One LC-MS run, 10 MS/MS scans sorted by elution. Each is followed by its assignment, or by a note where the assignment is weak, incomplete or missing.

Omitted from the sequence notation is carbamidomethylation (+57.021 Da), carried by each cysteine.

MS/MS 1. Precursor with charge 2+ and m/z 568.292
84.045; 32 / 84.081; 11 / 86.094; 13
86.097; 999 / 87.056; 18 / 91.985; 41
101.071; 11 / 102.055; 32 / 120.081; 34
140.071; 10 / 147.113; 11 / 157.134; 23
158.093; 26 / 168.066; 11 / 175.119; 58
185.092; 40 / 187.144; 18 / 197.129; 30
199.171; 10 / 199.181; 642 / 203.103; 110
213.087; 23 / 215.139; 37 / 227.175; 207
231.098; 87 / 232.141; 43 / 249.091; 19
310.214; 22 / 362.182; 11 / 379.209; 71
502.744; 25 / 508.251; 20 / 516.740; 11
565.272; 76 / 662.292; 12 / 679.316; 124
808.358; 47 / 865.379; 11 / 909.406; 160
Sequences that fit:
  LLTENGEFGR [secure, 99%]
Mods: none | Cleavages seen: 8 of 9 | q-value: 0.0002
Peaks accounted for: 175.119 = y1 | 232.141 = y2 | 379.209 = y3 | 508.251 = y4 | 565.272 = y5 | 679.316 = y6 | 808.358 = y7 | 909.406 = y8 | 227.175 = b2 | 158.093 = y1-NH3 | 362.182 = y3-NH3 | 662.292 = y6-NH3 | 502.744 = y9-H2O^2 | 310.214 = b3-H2O | 199.181 = a2 | 187.144 = internal LT-CO | 197.129 = internal LT-H2O | 203.103 = internal TE-CO | 213.087 = internal TE-H2O | 215.139 = internal LT | 231.098 = internal TE | 84.045 = E-H2O immonium | 86.097 = L/I immonium | 87.056 = N immonium | 102.055 = E immonium | 120.081 = F immonium

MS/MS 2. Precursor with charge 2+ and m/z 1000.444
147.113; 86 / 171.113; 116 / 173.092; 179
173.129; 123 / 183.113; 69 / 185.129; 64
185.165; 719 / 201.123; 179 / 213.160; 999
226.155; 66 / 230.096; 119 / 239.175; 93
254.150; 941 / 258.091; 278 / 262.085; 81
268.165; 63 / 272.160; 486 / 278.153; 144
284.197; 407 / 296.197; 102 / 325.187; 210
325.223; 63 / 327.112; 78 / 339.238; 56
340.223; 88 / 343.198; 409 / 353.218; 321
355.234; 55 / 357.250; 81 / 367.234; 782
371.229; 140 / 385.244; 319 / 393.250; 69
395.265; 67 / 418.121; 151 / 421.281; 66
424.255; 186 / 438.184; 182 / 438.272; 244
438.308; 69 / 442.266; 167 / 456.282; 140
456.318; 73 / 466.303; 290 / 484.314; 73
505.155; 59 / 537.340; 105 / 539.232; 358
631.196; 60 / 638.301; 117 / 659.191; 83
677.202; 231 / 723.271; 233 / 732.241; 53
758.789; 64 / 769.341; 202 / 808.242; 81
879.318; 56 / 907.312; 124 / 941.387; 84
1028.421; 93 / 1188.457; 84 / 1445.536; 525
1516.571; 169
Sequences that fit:
  IVATVAPCCSGDMVTCMK [secure, 99%]
Mods: only the fixed ones | Cleavages seen: 14 of 17 | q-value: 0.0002
Peaks accounted for: 147.113 = y1 | 278.153 = y2 | 438.184 = y3 | 539.232 = y4 | 638.301 = y5 | 769.341 = y6 | 941.387 = y8 | 1028.421 = y9 | 1188.457 = y10 | 1445.536 = y12 | 723.271 = y12^2 | 1516.571 = y13 | 758.789 = y13^2 | 213.160 = b2 | 284.197 = b3 | 385.244 = b4 | 484.314 = b5 | 367.234 = b4-H2O | 466.303 = b5-H2O | 537.340 = b6-H2O | 185.165 = a2 | 357.250 = a4 | 456.318 = a5 | 171.113 = internal VA | 173.092 = internal AT | 173.129 = internal TV-CO | 183.113 = internal TV-H2O | 201.123 = internal TV | 230.096 = internal PC-CO | 254.150 = internal VAT-H2O | 258.091 = internal PC | 262.085 = internal TC | 268.165 = internal VAP | 272.160 = internal VAT | 343.198 = internal ATVA | 371.229 = internal VATV | 418.121 = internal PCC | 505.155 = internal PCCS | 677.202 = internal PCCSGD

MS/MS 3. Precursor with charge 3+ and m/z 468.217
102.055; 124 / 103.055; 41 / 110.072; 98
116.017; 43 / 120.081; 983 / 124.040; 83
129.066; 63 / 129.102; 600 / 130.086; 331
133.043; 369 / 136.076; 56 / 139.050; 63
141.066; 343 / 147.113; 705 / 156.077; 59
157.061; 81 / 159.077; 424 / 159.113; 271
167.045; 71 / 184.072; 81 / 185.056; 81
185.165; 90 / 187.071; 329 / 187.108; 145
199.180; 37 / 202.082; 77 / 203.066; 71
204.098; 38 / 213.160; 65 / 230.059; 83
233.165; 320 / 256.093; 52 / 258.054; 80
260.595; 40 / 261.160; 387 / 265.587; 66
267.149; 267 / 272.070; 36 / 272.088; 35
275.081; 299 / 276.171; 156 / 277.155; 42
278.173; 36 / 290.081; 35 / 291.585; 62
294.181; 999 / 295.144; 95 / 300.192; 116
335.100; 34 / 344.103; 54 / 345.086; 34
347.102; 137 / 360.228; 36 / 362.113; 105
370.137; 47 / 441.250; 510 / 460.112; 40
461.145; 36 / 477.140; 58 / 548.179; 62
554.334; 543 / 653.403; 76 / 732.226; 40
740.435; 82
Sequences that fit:
  GECNSDSVLFFK [secure, 99%]
Mods: only the fixed ones | Cleavages seen: 10 of 11 | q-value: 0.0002
Peaks accounted for: 147.113 = y1 | 294.181 = y2 | 441.250 = y3 | 554.334 = y4 | 653.403 = y5 | 740.435 = y6 | 187.071 = b2 | 347.102 = b3 | 461.145 = b4 | 548.179 = b5 | 129.102 = y1-H2O | 130.086 = y1-NH3 | 276.171 = y2-H2O | 277.155 = y2-NH3 | 732.226 = b7-H2O | 159.077 = a2 | 159.113 = internal SV-CO | 184.072 = internal NS-H2O | 185.056 = internal SD-H2O | 185.165 = internal VL-CO | 187.108 = internal SV | 202.082 = internal NS | 203.066 = internal SD | 213.160 = internal VL | 233.165 = internal LF-CO | 261.160 = internal LF | 267.149 = internal FF-CO | 272.070 = internal EC-H2O | 275.081 = internal CN | 290.081 = internal EC | 295.144 = internal FF | 300.192 = internal SVL | 344.103 = internal CNS-H2O | 360.228 = internal VLF | 362.113 = internal CNS | 477.140 = internal CNSD | 102.055 = E immonium | 120.081 = F immonium | 133.043 = C(cam) immonium

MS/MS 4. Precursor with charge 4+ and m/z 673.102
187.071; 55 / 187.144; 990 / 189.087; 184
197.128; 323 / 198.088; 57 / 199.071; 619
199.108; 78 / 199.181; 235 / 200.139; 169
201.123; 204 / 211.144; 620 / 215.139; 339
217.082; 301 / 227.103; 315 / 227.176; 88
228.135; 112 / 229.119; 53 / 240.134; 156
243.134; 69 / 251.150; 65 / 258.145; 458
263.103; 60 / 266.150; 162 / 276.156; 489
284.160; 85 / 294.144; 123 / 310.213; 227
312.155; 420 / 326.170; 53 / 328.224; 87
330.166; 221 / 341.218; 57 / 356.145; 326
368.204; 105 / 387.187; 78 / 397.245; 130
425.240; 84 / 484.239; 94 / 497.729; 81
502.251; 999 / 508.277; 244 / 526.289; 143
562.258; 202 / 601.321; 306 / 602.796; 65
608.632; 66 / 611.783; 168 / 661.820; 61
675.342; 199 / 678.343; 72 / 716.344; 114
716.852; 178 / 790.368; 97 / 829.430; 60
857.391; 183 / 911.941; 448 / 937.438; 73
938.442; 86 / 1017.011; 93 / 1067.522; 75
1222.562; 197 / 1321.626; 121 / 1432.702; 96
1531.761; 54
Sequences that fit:
  ESLLTLPLPNRPGGYDHLDVPEEK [probable, 90%]
Mods: none | Cleavages seen: 9 of 23 | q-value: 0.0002
Peaks accounted for: 276.156 = y2 | 502.251 = y4 | 601.321 = y5 | 716.344 = y6 | 829.430 = y7 | 911.941 = y16^2 | 1017.011 = y18^2 | 678.343 = y18^3 | 217.082 = b2 | 330.166 = b3 | 258.145 = y2-H2O | 387.187 = y3-H2O | 484.239 = y4-H2O | 199.071 = b2-H2O | 312.155 = b3-H2O | 425.240 = b4-H2O | 526.289 = b5-H2O | 189.087 = a2 | 187.144 = internal LT-CO | 197.128 = internal VP | 199.108 = internal PE-CO | 199.181 = internal LL-CO | 201.123 = internal SL | 211.144 = internal LP | 215.139 = internal LT | 227.103 = internal PE | 227.176 = internal LL | 229.119 = internal LD | 251.150 = internal HL | 310.213 = internal LLT-H2O | 326.170 = internal VPE | 328.224 = internal LLT | 356.145 = internal PEE | 368.204 = internal PNR

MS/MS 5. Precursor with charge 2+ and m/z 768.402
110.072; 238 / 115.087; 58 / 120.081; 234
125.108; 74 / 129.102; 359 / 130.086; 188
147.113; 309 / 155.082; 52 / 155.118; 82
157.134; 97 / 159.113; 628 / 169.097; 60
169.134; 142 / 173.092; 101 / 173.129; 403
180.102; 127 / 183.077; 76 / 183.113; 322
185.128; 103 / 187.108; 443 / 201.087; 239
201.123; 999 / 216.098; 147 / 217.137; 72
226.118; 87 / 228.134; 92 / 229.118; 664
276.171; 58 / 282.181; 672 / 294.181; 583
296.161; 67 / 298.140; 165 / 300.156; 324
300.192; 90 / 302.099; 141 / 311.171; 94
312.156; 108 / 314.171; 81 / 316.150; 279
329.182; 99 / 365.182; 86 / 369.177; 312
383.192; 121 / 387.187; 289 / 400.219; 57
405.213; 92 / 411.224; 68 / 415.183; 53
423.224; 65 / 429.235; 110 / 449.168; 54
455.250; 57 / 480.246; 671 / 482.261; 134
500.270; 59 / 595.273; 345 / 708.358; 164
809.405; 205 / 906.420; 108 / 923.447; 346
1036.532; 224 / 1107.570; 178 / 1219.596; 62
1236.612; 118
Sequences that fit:
  LSVEALNTLDGEFK [secure, 99%]
Mods: none | Cleavages seen: 12 of 13 | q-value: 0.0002
Peaks accounted for: 147.113 = y1 | 294.181 = y2 | 423.224 = y3 | 480.246 = y4 | 595.273 = y5 | 708.358 = y6 | 809.405 = y7 | 923.447 = y8 | 1036.532 = y9 | 1107.570 = y10 | 1236.612 = y11 | 201.123 = b2 | 300.192 = b3 | 429.235 = b4 | 500.270 = b5 | 129.102 = y1-H2O | 130.086 = y1-NH3 | 276.171 = y2-H2O | 405.213 = y3-H2O | 906.420 = y8-NH3 | 1219.596 = y11-NH3 | 183.113 = b2-H2O | 282.181 = b3-H2O | 411.224 = b4-H2O | 482.261 = b5-H2O | 173.129 = a2 | 157.134 = internal AL-CO | 159.113 = internal SV-CO | 169.097 = internal SV-H2O | 173.092 = internal EA-CO | 183.077 = internal EA-H2O | 185.128 = internal AL | 187.108 = internal SV | 201.087 = internal EA | 216.098 = internal NT | 228.134 = internal LN | 229.118 = internal VE | 296.161 = internal EAL-H2O | 298.140 = internal SVE-H2O | 300.156 = internal VEA | 302.099 = internal DGE | 311.171 = internal LNT-H2O | 314.171 = internal EAL | 316.150 = internal SVE | 329.182 = internal LNT | 387.187 = internal SVEA | 400.219 = internal ALNT | 415.183 = internal LDGE | 449.168 = internal DGEF | 120.081 = F immonium

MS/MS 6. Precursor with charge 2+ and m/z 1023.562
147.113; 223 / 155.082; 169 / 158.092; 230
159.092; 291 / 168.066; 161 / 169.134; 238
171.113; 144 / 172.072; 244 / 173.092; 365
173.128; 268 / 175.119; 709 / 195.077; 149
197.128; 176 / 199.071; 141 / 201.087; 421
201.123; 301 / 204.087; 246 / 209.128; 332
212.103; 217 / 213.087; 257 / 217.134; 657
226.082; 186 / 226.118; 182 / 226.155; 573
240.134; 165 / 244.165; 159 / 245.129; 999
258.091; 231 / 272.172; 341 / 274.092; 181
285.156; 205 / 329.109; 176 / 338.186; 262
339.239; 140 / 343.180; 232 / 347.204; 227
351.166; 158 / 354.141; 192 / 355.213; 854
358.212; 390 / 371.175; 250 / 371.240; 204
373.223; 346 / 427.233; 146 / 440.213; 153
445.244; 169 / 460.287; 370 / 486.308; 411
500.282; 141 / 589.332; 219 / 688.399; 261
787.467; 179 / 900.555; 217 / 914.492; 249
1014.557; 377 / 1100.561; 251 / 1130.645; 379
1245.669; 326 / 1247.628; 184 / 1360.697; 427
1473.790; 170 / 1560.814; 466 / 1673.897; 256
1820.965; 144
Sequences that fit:
  KPFLSLDDTELVVEITAR [favoured, 75%]
  PKFLSLDDTELVVEITAR [outside chance, 25%]
These differ by one swap of neighbours.
Peaks accounted for (first sequence): 175.119 = y1 | 347.204 = y3 | 460.287 = y4 | 589.332 = y5 | 688.399 = y6 | 787.467 = y7 | 900.555 = y8 | 1130.645 = y10 | 1245.669 = y11 | 1360.697 = y12 | 1473.790 = y13 | 1560.814 = y14 | 1673.897 = y15 | 1820.965 = y16 | 226.155 = b2 | 373.223 = b3 | 486.308 = b4 | 158.092 = y1-NH3 | 209.128 = b2-NH3 | 355.213 = b3-H2O | 1014.557 = precursor-H2O^2 | 155.082 = internal TA-H2O | 173.092 = internal TA | 173.128 = internal LS-CO | 201.123 = internal LS | 217.134 = internal PF-CO | 245.129 = internal PF | 358.212 = internal PFL | 445.244 = internal PFLS

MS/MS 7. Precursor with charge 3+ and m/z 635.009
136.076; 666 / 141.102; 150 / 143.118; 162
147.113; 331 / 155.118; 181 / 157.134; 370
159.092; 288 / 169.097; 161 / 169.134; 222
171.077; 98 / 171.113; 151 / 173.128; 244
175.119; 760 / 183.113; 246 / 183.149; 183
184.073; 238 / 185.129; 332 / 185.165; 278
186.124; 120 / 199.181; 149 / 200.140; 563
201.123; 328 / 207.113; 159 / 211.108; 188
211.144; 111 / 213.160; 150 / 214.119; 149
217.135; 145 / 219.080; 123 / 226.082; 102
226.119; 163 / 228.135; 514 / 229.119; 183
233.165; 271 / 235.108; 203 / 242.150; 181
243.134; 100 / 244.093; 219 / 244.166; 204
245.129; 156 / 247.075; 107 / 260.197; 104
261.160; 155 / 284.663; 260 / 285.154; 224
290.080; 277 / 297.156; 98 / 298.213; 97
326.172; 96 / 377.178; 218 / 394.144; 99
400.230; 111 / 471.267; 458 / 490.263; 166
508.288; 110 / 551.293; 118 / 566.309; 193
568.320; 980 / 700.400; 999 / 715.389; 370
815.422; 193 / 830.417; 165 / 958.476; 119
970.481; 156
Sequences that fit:
  NLGLSFLSLQDFPPAQR [secure, 99%]
Mods: none | Cleavages seen: 8 of 16 | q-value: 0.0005
Peaks accounted for: 175.119 = y1 | 471.267 = y4 | 568.320 = y5 | 284.663 = y5^2 | 715.389 = y6 | 830.417 = y7 | 958.476 = y8 | 228.135 = b2 | 285.154 = b3 | 551.293 = y5-NH3 | 211.108 = b2-NH3 | 200.140 = a2 | 297.156 = internal PAQ

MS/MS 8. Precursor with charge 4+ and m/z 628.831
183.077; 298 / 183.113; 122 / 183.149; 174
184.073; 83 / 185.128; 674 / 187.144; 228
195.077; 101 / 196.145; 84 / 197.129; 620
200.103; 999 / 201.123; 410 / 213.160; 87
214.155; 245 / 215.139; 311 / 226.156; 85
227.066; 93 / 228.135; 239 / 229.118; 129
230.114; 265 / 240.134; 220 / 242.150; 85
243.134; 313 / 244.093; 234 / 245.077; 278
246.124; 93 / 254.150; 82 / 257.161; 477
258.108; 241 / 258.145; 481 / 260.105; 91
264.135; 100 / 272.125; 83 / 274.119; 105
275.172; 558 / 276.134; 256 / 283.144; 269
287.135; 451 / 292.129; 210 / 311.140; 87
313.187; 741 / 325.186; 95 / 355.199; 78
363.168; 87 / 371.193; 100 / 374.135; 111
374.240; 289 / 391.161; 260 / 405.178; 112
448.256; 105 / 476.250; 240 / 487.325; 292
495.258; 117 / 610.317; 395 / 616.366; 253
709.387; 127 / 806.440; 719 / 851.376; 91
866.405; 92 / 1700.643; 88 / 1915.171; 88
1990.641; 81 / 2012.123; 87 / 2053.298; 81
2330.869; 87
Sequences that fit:
  LAQYFQDLSAQLTSTTQELVQK [probable, 90%]
Mods: none | Cleavages seen: 8 of 21 | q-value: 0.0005
Peaks accounted for: 275.172 = y2 | 374.240 = y3 | 487.325 = y4 | 616.366 = y5 | 185.128 = b2 | 313.187 = b3 | 476.250 = b4 | 866.405 = b7 | 257.161 = y2-H2O | 258.145 = y2-NH3 | 448.256 = a4 | 287.135 = internal SAQ | 363.168 = internal AQY | 371.193 = internal QEL | 391.161 = internal FQD

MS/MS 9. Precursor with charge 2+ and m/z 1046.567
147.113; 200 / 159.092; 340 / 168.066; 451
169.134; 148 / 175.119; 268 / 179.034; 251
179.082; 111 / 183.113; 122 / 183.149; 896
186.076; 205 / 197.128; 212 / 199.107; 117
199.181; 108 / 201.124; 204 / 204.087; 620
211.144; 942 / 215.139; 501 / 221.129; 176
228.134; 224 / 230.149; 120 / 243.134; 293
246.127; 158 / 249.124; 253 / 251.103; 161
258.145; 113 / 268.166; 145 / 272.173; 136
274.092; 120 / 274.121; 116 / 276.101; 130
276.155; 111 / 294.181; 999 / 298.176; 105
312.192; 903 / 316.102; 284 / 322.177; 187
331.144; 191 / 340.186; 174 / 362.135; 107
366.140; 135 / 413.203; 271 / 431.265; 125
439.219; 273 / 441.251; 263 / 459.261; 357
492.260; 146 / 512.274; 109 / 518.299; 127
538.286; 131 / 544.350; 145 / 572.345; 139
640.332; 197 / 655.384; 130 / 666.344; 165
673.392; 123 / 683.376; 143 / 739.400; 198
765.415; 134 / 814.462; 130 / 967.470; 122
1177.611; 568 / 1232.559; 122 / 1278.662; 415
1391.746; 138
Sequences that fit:
  ELPLTFITPLSDVQVYEK [secure, 99%]
Mods: none | Cleavages seen: 12 of 17 | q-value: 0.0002
Peaks accounted for: 147.113 = y1 | 276.155 = y2 | 439.219 = y3 | 538.286 = y4 | 666.344 = y5 | 765.415 = y6 | 967.470 = y8 | 1177.611 = y10 | 1278.662 = y11 | 1391.746 = y12 | 243.134 = b2 | 340.186 = b3 | 814.462 = b7 | 258.145 = y2-H2O | 322.177 = b3-H2O | 683.376 = b6-H2O | 215.139 = a2 | 312.192 = a3 | 298.176 = internal PLS | 413.203 = internal PLSD | 459.261 = internal PLTF | 512.274 = internal PLSDV | 572.345 = internal PLTFI | 640.332 = internal PLSDVQ | 673.392 = internal PLTFIT

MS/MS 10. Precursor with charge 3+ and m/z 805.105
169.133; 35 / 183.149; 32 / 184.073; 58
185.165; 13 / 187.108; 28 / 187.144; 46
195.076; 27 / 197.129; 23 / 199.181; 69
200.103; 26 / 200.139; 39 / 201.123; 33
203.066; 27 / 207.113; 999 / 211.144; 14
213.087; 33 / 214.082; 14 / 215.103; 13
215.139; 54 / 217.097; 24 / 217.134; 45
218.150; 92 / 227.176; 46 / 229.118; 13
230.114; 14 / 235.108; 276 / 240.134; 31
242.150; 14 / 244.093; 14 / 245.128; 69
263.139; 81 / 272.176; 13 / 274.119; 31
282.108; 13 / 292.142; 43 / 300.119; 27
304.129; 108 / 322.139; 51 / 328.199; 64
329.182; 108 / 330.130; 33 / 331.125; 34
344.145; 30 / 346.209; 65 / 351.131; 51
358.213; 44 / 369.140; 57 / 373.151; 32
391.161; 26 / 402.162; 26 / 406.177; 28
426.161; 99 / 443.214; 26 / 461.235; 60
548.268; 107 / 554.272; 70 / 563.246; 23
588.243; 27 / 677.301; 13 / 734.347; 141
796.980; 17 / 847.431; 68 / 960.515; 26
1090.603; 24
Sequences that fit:
  SFSSFSALRPFLIILWSDQAK [probable, 90%]
Mods: none | Cleavages seen: 9 of 20 | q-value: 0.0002
Peaks accounted for: 218.150 = y2 | 346.209 = y3 | 461.235 = y4 | 548.268 = y5 | 734.347 = y6 | 847.431 = y7 | 960.515 = y8 | 235.108 = b2 | 322.139 = b3 | 200.139 = y2-H2O | 201.123 = y2-NH3 | 328.199 = y3-H2O | 329.182 = y3-NH3 | 217.097 = b2-H2O | 304.129 = b3-H2O | 391.161 = b4-H2O | 207.113 = a2 | 199.181 = internal LI-CO | 200.103 = internal QA | 203.066 = internal SD | 217.134 = internal PF-CO | 227.176 = internal LI | 244.093 = internal DQ | 245.128 = internal PF | 274.119 = internal WS | 331.125 = internal SDQ | 358.213 = internal PFL | 402.162 = internal SDQA

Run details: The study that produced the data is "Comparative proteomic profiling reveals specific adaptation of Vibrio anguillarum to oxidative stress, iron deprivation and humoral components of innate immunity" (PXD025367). The study examines how the fish pathogen Vibrio anguillarum adapts its proteome to conditions mimicking vibriosis: growth phase, oxidative stress, iron limitation and exposure to salmon serum (complement). Cell pellets and secretomes were profiled by label-free proteomics. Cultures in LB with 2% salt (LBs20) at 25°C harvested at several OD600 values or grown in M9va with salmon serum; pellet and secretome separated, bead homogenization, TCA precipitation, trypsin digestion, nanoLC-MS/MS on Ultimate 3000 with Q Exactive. Experimental condition: organism: Vibrio anguillarum. The sample was digested using trypsin. Fragmentation: HCD; instrument: Q Exactive.